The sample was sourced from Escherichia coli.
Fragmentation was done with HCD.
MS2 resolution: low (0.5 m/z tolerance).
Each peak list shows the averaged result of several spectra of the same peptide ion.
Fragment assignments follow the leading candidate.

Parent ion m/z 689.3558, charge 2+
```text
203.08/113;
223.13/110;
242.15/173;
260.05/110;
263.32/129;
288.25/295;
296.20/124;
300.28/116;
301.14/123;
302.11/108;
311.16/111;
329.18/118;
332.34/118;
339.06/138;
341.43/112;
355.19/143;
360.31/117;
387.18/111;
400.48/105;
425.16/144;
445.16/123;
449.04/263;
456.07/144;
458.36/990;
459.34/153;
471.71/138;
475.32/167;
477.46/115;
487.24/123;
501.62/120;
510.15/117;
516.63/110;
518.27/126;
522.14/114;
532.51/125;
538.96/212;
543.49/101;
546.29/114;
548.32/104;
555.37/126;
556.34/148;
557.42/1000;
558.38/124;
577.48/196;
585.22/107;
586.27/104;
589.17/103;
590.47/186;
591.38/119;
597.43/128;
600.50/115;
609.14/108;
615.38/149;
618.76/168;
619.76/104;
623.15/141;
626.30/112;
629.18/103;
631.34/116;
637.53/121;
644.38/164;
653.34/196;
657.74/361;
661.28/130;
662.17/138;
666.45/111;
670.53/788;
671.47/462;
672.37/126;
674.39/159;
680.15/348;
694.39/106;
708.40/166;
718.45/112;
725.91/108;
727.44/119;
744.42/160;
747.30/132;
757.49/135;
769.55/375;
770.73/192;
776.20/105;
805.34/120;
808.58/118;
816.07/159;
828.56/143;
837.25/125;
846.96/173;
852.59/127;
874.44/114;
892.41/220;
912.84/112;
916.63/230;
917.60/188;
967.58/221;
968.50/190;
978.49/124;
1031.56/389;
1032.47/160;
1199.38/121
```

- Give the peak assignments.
  y2 288.25, y4 458.36, y5 557.42, y6 670.53, y7 769.55, y8 916.63, y9 1031.56, b2 203.08, b3 260.05, b6 609.14, b3-H2O 242.15, b4-H2O 329.18, precursor-H2O^2+ 680.15, y4 13C 459.34, y5 13C 558.38, y7 13C 770.73, y9 13C 1032.47

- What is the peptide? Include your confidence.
  DSGSDM[+15.9949]VLVGLLR (0.99)

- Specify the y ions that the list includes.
  y2, y4, y5, y6, y7, y8 and y9.

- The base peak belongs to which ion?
  m/z 557.42 is identified as y5, representing the last 5 residues (VGLLR), charge 1+.

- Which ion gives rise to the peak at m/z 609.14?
  Peak at m/z 609.14, assigned b6: the first 6 residues (DSGSDM), charge 1+.

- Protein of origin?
  Hypoxanthine phosphoribosyltransferase (hpt, P0A9M2), residues 31 to 43.